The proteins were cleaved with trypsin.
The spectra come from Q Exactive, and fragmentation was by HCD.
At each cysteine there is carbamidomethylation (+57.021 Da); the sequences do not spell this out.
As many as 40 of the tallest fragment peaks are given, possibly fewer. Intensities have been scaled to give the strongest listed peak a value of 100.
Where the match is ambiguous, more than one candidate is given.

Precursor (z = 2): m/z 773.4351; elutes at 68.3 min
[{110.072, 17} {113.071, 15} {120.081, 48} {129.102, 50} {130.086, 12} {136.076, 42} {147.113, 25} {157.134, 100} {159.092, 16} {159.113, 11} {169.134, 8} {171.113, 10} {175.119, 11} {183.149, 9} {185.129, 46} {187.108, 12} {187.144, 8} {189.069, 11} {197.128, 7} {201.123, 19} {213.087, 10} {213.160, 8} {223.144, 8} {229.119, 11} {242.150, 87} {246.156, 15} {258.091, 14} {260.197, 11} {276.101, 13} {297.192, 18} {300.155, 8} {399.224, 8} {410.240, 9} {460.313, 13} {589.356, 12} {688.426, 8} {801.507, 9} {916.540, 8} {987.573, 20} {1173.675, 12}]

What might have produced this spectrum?
AIGMSVADLVESILK [high, 99%]

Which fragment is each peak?
y1-H2O (129.102), y1-NH3 (130.086), y1 (147.113), a2 (157.134), int(SV-CO) (159.113), int(IG) (171.113), b2 (185.129), int(SV) (187.108), int(GM) (189.069), int(SI) (201.123), int(LV) (213.160), int(DL) (229.119), b3 (242.150), int(GMS-H2O) (258.091), y2 (260.197), int(GMS) (276.101), int(ADL) (300.155), int(VADL) (399.224), y4 (460.313), y5 (589.356), y6 (688.426), y7 (801.507), y8 (916.540), y9 (987.573), y11 (1173.675)

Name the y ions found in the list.
y1, y2, y4, y5, y6, y7, y8, y9 and y11.

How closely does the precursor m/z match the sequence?
Theory gives m/z 773.4315; the error is then +4.7 ppm.

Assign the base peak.
The signal at m/z 157.134 is annotated a2: the first 2 residues (AI), charge 1+, minus CO.